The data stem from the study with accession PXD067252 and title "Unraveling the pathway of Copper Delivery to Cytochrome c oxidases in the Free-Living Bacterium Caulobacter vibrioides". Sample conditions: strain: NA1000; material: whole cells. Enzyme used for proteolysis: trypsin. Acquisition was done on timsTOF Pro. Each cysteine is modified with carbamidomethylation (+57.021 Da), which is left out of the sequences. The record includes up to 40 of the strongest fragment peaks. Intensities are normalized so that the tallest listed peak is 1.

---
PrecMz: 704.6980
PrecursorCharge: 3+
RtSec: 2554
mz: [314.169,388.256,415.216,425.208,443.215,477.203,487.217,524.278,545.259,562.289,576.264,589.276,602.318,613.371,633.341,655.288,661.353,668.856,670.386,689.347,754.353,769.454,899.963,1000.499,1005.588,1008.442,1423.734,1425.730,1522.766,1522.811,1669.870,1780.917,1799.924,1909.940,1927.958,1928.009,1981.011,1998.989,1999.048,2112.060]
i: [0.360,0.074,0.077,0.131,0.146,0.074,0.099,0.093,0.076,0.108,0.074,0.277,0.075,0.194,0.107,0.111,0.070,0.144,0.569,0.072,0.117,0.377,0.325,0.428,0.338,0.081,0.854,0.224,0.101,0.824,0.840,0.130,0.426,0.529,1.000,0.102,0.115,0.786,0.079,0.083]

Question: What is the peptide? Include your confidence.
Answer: LAEEFVSAMEHVVGPQAAVK (secure)

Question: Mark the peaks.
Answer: y4 (388.256), y6 (613.371), y7 (670.386), y8 (769.454), y10 (1005.588), y12^2 (633.341), y13^2 (668.856), y14 (1423.734), y15 (1522.811), y16 (1669.870), y17^2 (899.963), y18 (1927.958), y19 (1998.989), b3 (314.169), b4 (443.215), b6 (689.347), y17-18 (1780.917), y18-18 (1909.940), y19-18 (1981.011), b4-18 (425.208), a4 (415.216), a6 (661.353)

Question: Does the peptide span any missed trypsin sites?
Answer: There are none.

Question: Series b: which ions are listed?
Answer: b3, b4 and b6.

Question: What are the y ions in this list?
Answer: y4, y6, y7, y8, y10, y12, y13, y14, y15, y16, y17, y18 and y19.